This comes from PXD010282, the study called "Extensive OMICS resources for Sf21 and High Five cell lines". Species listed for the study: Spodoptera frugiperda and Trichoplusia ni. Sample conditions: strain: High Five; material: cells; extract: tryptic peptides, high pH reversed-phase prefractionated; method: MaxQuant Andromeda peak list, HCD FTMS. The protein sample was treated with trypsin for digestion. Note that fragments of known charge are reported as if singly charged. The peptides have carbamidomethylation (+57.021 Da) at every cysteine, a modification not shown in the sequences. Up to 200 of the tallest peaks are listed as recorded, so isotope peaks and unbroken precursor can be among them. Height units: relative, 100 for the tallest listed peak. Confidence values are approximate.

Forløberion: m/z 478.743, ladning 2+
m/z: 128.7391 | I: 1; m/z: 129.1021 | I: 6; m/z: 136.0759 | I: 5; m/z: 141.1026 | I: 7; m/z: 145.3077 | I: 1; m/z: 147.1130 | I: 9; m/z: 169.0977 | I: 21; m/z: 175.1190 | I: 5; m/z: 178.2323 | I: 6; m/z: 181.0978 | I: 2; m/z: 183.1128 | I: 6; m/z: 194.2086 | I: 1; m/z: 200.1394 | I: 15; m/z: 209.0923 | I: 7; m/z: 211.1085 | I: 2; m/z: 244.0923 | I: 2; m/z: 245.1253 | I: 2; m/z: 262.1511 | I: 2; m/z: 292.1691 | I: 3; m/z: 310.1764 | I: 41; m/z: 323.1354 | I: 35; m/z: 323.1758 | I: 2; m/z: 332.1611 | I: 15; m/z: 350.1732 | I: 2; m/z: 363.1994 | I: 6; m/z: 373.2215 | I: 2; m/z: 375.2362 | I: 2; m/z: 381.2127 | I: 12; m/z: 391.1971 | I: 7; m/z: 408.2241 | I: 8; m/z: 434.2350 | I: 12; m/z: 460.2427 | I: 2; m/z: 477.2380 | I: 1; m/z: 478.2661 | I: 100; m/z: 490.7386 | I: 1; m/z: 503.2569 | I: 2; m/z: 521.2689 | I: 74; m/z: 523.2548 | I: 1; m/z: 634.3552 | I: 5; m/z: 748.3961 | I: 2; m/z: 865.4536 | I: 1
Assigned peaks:
* 175.12 = y1
* 262.15 = y2
* 363.20 = y3
* 434.24 = y4
* 521.27 = y5
* 634.36 = y6
* 748.40 = y7
* 209.09 = b2
* 323.14 = b3
* 523.25 = b5
* 245.13 = y2-NH3
* 503.26 = y5-H2O
* 181.10 = a2
Top hit: (-17.03)-QPNISATSR - 99%
Elemental formula: C39H65N13O15; Theoretical neutral mass: 955.4723 Da; Explained intensity: 35%; Cleavages seen: 7 of 8; Protein match: Dynactin subunit 4 (LOC113501285, A0A7E5WDD4); Protein positions: 381-389